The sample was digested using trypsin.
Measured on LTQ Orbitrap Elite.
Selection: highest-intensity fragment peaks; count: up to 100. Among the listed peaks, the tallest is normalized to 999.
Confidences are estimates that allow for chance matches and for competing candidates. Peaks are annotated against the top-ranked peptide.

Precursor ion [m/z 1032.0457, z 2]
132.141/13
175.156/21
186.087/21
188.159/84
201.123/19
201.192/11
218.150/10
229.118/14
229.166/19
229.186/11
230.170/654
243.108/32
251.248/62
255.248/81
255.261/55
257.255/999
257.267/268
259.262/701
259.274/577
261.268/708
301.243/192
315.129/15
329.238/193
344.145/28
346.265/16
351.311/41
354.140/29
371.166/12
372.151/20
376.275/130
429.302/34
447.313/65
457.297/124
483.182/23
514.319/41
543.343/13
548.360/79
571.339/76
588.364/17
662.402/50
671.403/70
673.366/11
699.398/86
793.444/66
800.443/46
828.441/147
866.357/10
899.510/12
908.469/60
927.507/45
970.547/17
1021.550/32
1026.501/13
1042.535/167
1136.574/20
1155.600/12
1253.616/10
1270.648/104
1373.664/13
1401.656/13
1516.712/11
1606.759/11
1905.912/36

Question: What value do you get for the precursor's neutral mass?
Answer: 2062.077 Da, obtained as 2 × (m/z − 1.00728).

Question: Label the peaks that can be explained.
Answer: [(376.275, "y1+ +K[+229.1629]"), (447.313, "y2+ +A"), (548.360, "y3+ +T"), (662.402, "y4+ +N"), (793.444, "y5+ +M"), (908.469, "y6+ +N[+0.9840]"), (1021.550, "y7+ +I"), (1136.574, "y8+ +D"), (329.238, "b1+ +[+229.1629]-V"), (457.297, "b2+ +Q"), (514.319, "b3+ +G"), (571.339, "b4+ +G"), (699.398, "b5+ +Q"), (828.441, "b6+ +E"), (927.507, "b7+ +V"), (1042.535, "b8+ +D"), (1270.648, "b10+ +IN[+0.9840]"), (1253.616, "b10-NH3+"), (301.243, "a1+"), (429.302, "a2+"), (543.343, "a4+"), (671.403, "a5+"), (800.443, "a6+"), (899.510, "a7+"), (243.108, "internal-QGG"), (315.129, "internal-GQE"), (344.145, "internal-EVD"), (371.166, "internal-QGGQ"), (372.151, "internal-GGQE"), (230.170, "tag ion")]

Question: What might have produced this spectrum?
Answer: [+229.1629]-VQGGQEVDIN[+0.9840]MNTAK[+229.1629]
ID confidence: 0.99
Competing matches: none in contention

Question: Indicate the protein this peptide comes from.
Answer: Hemicentin (MGAL_10B047027, A0A8B6FU41), residues 777 to 791.

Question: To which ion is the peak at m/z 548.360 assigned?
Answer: The peak at m/z 548.360 is assigned to y3+, which represents the last 3 residues (TAK), charge 1+.

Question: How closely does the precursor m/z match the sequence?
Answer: The error is -0.1 ppm relative to the theoretical m/z of 1032.0458.

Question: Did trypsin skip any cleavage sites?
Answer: No.